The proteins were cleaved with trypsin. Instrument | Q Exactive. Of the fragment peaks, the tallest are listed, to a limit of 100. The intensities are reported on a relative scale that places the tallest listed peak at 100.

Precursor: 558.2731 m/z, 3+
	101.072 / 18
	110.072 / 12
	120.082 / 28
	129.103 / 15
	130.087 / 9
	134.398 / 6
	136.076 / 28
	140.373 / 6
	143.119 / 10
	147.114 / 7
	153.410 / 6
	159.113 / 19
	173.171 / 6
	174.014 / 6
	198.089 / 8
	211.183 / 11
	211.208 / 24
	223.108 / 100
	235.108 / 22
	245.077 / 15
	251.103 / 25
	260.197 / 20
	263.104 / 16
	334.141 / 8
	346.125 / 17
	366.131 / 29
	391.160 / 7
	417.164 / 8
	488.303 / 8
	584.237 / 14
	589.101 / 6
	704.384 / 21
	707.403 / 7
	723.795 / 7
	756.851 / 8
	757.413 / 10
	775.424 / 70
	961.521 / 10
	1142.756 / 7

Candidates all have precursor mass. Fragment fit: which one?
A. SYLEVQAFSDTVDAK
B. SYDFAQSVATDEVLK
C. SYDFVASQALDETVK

Pick B, SYDFAQSVATDEVLK. Matched ions (b and y): 2 for A, 9 for B and 5 for C.

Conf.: secure
Peak assignments: 147.114 is y1+ | 260.197 is y2+ | 488.303 is y4+ | 704.384 is y6+ | 775.424 is y7+ | 961.521 is y9+ | 251.103 is b2+ | 366.131 is b3+ | 584.237 is b5+ | 129.103 is y1-H2O+ | 130.087 is y1-NH3+ | 757.413 is y7-H2O+ | 223.108 is a2+ | 235.108 is int. DF-CO | 245.077 is int. DE | 263.104 is int. DF | 334.141 is int. DFA | 346.125 is int. TDE | 417.164 is int. ATDE | 101.072 is imm(Q) | 120.082 is imm(F) | 136.076 is imm(Y)